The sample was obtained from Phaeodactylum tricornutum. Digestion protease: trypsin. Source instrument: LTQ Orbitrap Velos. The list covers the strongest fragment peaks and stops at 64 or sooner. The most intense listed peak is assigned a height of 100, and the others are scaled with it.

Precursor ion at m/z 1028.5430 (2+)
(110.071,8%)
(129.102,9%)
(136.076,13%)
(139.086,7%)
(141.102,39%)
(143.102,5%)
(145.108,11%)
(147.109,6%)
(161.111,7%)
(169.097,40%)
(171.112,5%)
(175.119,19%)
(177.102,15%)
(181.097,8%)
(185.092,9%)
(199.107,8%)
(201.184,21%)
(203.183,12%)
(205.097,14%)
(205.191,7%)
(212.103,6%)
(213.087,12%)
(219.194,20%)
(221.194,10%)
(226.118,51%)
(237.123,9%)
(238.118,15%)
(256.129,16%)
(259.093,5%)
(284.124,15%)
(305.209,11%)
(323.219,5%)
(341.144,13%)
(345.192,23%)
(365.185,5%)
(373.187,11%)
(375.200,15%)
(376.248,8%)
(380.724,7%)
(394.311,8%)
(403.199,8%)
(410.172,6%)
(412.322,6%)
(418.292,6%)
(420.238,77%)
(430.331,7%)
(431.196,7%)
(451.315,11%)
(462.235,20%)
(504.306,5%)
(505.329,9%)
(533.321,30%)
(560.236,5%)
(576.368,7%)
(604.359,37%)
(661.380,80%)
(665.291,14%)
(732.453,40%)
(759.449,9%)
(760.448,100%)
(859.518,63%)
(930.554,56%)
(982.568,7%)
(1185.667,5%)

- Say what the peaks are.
  y2+ +FA (237.123), y4+ +AG (365.185), y5+ +P (462.235), b1+ +(+304.21)-D (420.238), b2+ +L (533.321), b3+ +A (604.359), b4+ +G (661.380), b5+ +V (760.448), b6+ +V (859.518), b7+ +A (930.554), b10+ +PTG (1185.667), a2+ (505.329), a3+ (576.368), a5+ (732.453), internal-AP-CO (141.102), internal-AP (169.097), internal-VA (171.112), internal-GF-CO (177.102), internal-PT-H2O (181.097), internal-DP-CO (185.092), internal-PT (199.107), internal-GF (205.097), internal-DP (213.087), internal-PAG (226.118), internal-PTG-H2O (238.118), internal-PTG (256.129), internal-DPA (284.124), internal-DPAG (341.144), internal-PAGF (373.187), internal-PTGF (403.199), internal-FFD (410.172), internal-PTGFFD (665.291), cleaved tag (305.209)

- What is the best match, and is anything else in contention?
  * (+304.21)-DLAGVVAPTGFFDPAGFA [almost certain, 99%]

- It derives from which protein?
  Protein fucoxanthin chlorophyll a/c protein (Lhcx2, B7FR60), residues 29 to 46.

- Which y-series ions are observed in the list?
  y2, y4 and y5.